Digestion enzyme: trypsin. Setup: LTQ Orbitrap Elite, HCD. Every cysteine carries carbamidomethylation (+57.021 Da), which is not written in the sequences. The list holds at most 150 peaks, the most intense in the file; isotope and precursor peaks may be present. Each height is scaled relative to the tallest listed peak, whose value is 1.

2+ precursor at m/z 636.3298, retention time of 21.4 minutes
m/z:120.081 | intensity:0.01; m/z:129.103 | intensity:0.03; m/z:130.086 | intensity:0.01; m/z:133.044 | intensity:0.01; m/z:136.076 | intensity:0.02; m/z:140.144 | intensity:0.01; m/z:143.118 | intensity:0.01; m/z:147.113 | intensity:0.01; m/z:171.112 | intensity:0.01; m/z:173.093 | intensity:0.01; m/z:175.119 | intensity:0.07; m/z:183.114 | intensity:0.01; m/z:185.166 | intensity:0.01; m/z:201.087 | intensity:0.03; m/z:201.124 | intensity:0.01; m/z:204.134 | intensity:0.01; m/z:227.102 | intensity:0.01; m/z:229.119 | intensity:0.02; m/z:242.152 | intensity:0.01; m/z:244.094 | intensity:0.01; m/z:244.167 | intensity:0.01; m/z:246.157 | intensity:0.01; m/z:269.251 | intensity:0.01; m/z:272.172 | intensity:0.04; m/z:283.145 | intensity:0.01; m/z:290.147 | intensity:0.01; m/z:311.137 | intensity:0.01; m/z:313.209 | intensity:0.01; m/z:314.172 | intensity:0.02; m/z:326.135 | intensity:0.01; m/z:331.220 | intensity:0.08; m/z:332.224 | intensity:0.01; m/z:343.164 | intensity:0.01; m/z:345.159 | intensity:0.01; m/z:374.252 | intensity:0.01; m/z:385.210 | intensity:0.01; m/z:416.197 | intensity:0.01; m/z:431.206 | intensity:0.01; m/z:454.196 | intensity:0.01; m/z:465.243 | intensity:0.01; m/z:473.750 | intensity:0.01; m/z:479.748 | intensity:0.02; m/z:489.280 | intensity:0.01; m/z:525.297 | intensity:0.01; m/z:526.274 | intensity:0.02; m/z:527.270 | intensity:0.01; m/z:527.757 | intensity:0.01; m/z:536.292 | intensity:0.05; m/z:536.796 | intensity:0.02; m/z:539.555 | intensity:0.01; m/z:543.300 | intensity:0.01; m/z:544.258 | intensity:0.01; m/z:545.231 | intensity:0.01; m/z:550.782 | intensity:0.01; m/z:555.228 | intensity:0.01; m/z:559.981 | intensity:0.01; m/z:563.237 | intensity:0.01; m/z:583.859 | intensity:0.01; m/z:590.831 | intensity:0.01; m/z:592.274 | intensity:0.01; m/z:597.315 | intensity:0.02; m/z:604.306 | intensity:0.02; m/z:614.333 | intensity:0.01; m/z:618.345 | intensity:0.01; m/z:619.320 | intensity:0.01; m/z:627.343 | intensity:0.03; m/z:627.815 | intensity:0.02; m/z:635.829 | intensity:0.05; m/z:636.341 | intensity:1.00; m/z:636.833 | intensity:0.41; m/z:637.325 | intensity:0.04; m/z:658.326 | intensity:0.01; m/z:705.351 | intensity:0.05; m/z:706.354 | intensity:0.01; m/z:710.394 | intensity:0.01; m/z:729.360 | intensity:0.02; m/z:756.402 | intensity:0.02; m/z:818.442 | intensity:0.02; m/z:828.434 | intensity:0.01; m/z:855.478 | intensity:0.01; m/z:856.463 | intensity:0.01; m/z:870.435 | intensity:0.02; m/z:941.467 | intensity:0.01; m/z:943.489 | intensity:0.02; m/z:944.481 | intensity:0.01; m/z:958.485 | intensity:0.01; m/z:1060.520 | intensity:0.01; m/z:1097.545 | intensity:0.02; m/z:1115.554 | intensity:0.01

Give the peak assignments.
175.119	y1
331.220	y2
543.300	y4
614.333	y5
958.485	y8
479.748	y8(2+)
536.292	y9(2+)
201.087	b2
314.172	b3
385.210	b4
545.231	b5
658.326	b6
729.360	b7
1097.545	b10
313.209	y2-18
525.297	y4-18
526.274	y4-17
597.315	y5-17
710.394	y6-17
870.435	y7-17
941.467	y8-17
173.093	a2
627.815	prec-17(2+)
345.159	int. IAC
416.197	int. ACLA
133.044	imm(C(cam))
332.224	y2 isotope
536.796	y9(2+) isotope

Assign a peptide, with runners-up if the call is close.
AQ(+0.98)IACLAPDRR - 99%

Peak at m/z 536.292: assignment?
m/z 536.292 is assigned as y9(2+), that is, the last 9 residues (IACLAPDRR), charge 2+.

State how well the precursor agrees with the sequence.
The calculated m/z is 636.3299, so the error is -0.1 ppm.